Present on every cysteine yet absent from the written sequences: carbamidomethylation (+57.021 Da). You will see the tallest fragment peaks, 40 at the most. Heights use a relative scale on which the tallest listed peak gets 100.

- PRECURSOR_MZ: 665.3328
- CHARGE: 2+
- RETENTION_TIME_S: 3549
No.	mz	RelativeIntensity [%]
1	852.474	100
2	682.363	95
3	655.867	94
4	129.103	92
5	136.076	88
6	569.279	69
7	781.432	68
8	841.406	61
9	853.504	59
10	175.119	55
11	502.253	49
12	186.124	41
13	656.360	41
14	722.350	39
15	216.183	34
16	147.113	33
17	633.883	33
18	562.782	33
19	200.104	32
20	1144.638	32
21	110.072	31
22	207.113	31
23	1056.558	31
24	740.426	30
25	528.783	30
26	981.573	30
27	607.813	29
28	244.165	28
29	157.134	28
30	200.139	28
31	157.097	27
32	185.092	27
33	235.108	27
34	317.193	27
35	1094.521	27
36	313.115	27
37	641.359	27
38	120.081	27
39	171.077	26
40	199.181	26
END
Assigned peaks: 175.119 (y(1)) | 317.193 (y(3)) | 569.279 (y(5)) | 682.363 (y(6)) | 781.432 (y(7)) | 852.474 (y(8)) | 1056.558 (y(10)) | 528.783 (y(10)²⁺) | 607.813 (y(12)²⁺) | 313.115 (b(4)-H2O) | 110.072 (immonium H) | 120.081 (immonium F)
Best match: DGTGFAVIHDAAR
Chance of being right: 0.99
Theoretical neutral mass: 1328.6473 Da; Error: +2.8 ppm; Bond coverage: 8 of 12; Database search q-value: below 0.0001; Taxon: Mus musculus; Precursor neutral mass: 1328.651 Da; Residues whose order the peaks leave open: G2-T3, G4-F5, H9-D10

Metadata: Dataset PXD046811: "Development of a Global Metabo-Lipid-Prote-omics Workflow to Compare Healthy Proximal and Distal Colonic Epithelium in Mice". Sample organism: Mus musculus. The sample: genotype: wild type; health: healthy. Digested with trypsin. Tandem mass spectra were obtained on Q Exactive HF-X by means of HCD fragmentation.